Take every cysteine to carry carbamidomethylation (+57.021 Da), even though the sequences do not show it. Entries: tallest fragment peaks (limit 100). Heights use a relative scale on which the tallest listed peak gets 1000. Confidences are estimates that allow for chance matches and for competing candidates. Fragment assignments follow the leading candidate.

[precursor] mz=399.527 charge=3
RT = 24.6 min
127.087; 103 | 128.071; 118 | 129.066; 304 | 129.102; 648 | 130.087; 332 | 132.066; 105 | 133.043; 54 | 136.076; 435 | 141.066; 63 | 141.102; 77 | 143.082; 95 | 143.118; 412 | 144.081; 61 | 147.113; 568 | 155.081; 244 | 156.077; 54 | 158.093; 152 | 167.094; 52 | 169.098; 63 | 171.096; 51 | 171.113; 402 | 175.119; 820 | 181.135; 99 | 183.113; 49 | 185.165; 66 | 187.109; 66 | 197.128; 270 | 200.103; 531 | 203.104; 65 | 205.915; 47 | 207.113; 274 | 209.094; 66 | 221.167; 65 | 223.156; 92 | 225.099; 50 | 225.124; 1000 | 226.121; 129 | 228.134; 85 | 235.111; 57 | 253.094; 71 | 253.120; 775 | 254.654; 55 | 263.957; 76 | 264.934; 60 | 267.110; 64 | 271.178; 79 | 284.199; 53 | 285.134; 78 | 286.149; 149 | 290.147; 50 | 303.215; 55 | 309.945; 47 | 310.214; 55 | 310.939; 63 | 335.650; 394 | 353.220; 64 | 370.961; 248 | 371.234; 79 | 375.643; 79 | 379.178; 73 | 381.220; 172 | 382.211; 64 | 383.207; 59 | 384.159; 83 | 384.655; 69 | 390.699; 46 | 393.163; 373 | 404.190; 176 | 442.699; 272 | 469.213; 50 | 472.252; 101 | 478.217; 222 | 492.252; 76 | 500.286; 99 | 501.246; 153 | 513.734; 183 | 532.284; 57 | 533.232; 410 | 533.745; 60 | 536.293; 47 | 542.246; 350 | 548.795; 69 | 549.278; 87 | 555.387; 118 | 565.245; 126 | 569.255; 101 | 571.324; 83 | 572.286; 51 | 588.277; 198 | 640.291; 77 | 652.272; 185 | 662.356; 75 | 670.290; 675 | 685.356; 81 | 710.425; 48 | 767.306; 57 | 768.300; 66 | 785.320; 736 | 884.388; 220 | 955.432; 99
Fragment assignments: 175.119 y1 +R, 290.147 y2 +D, 404.190 y3 +N, 533.232 y4 +E, 670.290 y5 +H, 335.650 y5 2+, 785.320 y6 +D, 393.163 y6 2+, 884.388 y7 +V, 442.699 y7 2+, 955.432 y8 +A, 478.217 y8 2+, 513.734 y9 2+ +A, 542.246 y10 2+ +G, 171.113 b2 +LG, 158.093 y1-NH3, 767.306 y6-H2O, 768.300 y6-NH3, 384.159 y6-H2O 2+, 384.655 y6-NH3 2+, 469.213 y8-H2O 2+, 143.118 a2, 200.103 internal GAA
Candidates, best first:
1. LGAAVDHENDR	99%
PTMs: none
Chemical formula: C48H77N17O19
Calculated mass: 1195.5582 Da
Share of listed intensity explained: 40%
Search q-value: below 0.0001
Protein: Microvitellogenin-like (A0A8R2R0U4)
Residues: 126-136
Residues the ladder does not order: none

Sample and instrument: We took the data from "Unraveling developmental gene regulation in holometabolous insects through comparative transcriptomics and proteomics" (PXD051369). Sample organism: Bombyx mori. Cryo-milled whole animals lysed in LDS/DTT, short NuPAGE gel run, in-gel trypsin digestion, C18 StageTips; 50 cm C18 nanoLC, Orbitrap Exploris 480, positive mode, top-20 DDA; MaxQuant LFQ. The sample: material: whole animal; time: pupa, day 3 post-pupation; stage: pupa. Digest: trypsin. Spectra from Orbitrap Exploris 480, fragmentation method HCD.